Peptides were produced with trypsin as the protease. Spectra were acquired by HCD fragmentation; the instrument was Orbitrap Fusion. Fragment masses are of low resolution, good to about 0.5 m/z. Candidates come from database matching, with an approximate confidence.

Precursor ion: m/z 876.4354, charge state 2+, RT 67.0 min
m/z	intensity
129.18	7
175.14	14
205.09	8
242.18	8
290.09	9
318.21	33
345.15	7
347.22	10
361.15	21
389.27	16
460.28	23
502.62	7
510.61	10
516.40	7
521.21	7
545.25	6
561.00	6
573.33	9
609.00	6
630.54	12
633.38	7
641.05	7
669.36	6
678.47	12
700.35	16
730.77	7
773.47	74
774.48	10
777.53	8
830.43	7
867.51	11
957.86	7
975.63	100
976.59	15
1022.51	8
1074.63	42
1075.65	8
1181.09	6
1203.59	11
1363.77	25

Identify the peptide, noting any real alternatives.
FGLAC(+57.02)EVTTPTDIATR
Probability: 0.99

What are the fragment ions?
175.14 [y1], 347.22 [y3], 460.28 [y4], 773.47 [y7], 975.63 [y9], 1074.63 [y10], 1203.59 [y11], 1363.77 [y12], 205.09 [b2], 318.21 [b3], 389.27 [b4], 678.47 [b6], 777.53 [b7], 290.09 [a3], 361.15 [a4], 521.21 [a5], 867.51 [precursor-H2O 2+], 976.59 [y9 isotope], 1075.65 [y10 isotope]

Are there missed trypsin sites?
Missed cleavages: none.

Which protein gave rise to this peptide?
Mg-protoporphyrin IX chelatase (bchI, A0AAX3W8N2), residues 194 to 209.

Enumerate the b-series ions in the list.
b2, b3, b4, b6 and b7.

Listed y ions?
y1, y3, y4, y7, y9, y10, y11 and y12.